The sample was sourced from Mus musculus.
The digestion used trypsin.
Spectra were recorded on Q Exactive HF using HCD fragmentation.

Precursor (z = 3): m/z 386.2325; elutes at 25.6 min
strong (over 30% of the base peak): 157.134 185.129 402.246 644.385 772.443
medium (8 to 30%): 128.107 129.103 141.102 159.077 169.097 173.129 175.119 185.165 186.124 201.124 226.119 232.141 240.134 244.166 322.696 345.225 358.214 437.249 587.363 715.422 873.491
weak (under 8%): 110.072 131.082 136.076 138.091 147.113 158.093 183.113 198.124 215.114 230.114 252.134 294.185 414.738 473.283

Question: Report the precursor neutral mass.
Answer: The m/z less the proton mass (1.00728), all multiplied by 3, is 1155.676 Da.

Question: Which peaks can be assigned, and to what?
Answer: 175.119 (y1 +R), 232.141 (y2 +G), 345.225 (y3 +I), 402.246 (y4 +G), 587.363 (y5 +K[Carbamidomethyl]), 294.185 (y5^2+), 644.385 (y6 +G), 322.696 (y6^2+), 715.422 (y7 +A), 358.214 (y7^2+), 772.443 (y8 +G), 873.491 (y9 +T), 437.249 (y9^2+), 185.129 (b2 +AL), 158.093 (y1-NH3), 215.114 (y2-NH3), 157.134 (a2), 131.082 (TG-CO internal), 159.077 (TG internal), 173.129 (VT-CO internal), 183.113 (VT-H2O internal), 201.124 (VT internal), 230.114 (TGA internal)

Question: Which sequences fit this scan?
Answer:
1. ALVTGAGK[Carbamidomethyl]GIGR, probability 0.90

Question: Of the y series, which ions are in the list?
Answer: y1, y2, y3, y4, y5, y6, y7, y8 and y9.

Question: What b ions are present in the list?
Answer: b2.